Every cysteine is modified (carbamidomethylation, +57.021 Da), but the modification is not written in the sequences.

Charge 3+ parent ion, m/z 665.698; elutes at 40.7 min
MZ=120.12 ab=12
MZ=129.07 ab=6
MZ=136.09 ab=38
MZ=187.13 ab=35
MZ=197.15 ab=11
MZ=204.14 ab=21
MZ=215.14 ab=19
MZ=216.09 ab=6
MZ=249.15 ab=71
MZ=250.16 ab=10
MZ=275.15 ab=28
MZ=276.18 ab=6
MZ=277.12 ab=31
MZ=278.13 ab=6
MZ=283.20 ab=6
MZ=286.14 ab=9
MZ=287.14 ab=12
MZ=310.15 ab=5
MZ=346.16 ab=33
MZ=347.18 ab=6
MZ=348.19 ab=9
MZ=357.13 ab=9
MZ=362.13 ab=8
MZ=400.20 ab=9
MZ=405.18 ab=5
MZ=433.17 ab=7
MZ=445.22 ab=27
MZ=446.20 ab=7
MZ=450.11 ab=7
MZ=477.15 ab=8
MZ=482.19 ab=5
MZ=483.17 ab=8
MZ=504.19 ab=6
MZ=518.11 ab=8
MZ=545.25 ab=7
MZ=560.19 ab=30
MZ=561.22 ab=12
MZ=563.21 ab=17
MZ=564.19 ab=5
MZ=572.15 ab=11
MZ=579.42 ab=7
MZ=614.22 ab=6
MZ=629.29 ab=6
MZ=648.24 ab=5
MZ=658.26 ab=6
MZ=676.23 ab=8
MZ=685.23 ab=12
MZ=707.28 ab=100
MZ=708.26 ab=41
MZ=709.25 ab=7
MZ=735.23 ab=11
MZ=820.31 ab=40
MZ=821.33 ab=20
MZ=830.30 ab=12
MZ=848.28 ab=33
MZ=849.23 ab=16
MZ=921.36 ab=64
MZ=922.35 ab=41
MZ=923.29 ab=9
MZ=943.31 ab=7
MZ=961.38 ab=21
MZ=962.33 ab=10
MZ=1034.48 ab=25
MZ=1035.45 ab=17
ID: YIASGAIDGIITIFDVAAGK - 0.99
Elemental formula: C92H147N21O28 | Theoretical neutral mass: 1994.0724 Da | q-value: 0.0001 | From protein: Uncharacterized protein (Ski8, Q9XZ19) | Position in protein: 184-203 | Residues whose order the peaks leave open: Y1-I2, S4-A6, D8-G9, G19-K20
Fragment assignments:
mz,ion
204.14,y(2)
275.15,y(3)
346.16,y(4)
445.22,y(5)
560.19,y(6)
707.28,y(7)
820.31,y(8)
921.36,y(9)
1034.48,y(10)
518.11,y(10)^2
277.12,b(2)
348.19,b(3)
563.21,b(6)
676.23,b(7)
848.28,b(9)
961.38,b(10)
545.25,b(6)-H2O
658.26,b(7)-H2O
830.30,b(9)-H2O
943.31,b(10)-H2O
579.42,b(12)-H2O^2
249.15,a(2)
648.24,a(7)
120.12,F immonium
136.09,Y immonium
446.20,y(5) M+1
561.22,y(6) M+1
564.19,b(6) M+1
708.26,y(7) M+1
821.33,y(8) M+1
849.23,b(9) M+1
922.35,y(9) M+1
962.33,b(10) M+1
1035.45,y(10) M+1

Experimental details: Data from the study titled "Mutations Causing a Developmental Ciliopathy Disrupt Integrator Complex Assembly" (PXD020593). The study covers Drosophila melanogaster and Homo sapiens. Experimental condition: strain: S2. The protease here was trypsin. MS instrument: Orbitrap Fusion. Low-resolution MS/MS; allow 0.5 m/z on fragment masses.